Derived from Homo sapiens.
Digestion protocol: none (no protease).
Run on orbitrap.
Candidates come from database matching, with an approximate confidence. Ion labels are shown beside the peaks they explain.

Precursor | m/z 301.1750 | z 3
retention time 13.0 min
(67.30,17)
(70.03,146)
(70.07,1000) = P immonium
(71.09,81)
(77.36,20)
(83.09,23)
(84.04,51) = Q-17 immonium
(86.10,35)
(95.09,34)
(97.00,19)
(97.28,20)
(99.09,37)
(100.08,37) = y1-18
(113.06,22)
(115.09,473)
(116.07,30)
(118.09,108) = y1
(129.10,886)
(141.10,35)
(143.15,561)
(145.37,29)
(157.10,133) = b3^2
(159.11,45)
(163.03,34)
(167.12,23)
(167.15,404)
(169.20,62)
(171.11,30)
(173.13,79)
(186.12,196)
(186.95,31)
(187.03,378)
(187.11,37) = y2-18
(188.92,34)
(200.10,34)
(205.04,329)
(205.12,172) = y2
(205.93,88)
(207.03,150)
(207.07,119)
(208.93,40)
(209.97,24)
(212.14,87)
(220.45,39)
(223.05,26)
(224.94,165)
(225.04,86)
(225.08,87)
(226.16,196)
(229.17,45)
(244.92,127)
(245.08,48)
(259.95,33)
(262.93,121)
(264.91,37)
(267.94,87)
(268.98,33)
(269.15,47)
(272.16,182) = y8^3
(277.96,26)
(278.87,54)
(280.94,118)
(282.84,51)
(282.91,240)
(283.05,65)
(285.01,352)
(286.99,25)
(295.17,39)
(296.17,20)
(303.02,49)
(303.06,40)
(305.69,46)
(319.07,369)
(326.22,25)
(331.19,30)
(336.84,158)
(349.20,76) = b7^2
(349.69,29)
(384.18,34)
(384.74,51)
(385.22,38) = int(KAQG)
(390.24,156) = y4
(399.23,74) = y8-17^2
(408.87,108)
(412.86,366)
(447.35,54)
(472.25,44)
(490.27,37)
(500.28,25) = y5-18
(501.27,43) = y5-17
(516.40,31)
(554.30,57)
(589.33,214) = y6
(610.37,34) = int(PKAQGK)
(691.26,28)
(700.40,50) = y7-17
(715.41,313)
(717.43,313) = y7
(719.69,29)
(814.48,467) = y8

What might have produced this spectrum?
SPKAQGKSV
Confidence in the match: 0.99